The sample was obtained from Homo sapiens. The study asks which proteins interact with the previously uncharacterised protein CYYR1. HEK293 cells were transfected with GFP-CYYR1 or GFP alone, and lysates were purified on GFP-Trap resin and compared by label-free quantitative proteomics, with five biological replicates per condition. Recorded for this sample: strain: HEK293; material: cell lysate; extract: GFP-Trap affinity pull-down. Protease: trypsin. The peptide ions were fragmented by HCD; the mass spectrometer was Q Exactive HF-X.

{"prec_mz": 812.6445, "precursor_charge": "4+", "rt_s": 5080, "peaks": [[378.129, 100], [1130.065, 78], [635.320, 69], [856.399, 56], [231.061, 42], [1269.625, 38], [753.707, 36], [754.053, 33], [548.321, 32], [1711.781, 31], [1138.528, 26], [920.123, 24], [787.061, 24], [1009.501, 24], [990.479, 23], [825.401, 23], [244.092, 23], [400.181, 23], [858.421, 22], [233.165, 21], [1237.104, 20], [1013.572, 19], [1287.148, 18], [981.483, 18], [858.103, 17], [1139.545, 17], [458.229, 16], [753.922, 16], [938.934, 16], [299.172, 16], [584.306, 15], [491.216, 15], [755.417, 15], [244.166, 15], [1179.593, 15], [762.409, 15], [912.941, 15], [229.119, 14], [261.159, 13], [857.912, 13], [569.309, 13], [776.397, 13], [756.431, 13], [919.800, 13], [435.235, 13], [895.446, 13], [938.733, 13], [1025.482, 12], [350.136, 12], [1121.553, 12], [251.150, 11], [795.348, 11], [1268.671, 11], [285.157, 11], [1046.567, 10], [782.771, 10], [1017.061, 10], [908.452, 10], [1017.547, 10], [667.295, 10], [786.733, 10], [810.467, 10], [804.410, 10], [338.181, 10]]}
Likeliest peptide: DDFLGQVDVPLSHLPTEDPTMERPYTFK (confidence 90%)
Mods: none | Formula: C146H219N35O47S | Calculated mass: 3246.5543 Da | Explained intensity: 57% | Backbone bonds with an ion: 11 of 27 | From protein: E3 ubiquitin-protein ligase NEDD4-like (NEDD4L, Q96PU5) | Residues: 102-129 | Species: Homo sapiens | Precursor neutral mass: 3246.549 Da | Residues the ladder does not order: G5-Q6, P10-S12, P15-D18, P19-K28
Peak annotations: 231.061 is b2+, 233.165 is FL-CO internal, 251.150 is HL internal, 261.159 is FL internal, 285.157 is GQV internal, 299.172 is LGQ internal, 338.181 is LSH internal, 350.136 is a3+, 378.129 is b3+, 400.181 is GQVD internal, 435.235 is PLSH internal, 491.216 is b4+, 548.321 is PLSHL internal, 635.320 is y10++, 753.707 is y19+++, 786.733 is y20+++, 787.061 is y20+++ isotope, 856.399 is y14++, 858.103 is y22+++, 912.941 is y15++, 919.800 is y24+++, 981.483 is y16++, 1121.553 is y19-NH3++, 1130.065 is y19++, 1179.593 is y20++, 1237.104 is y21++, 1269.625 is y10+, 1711.781 is y14+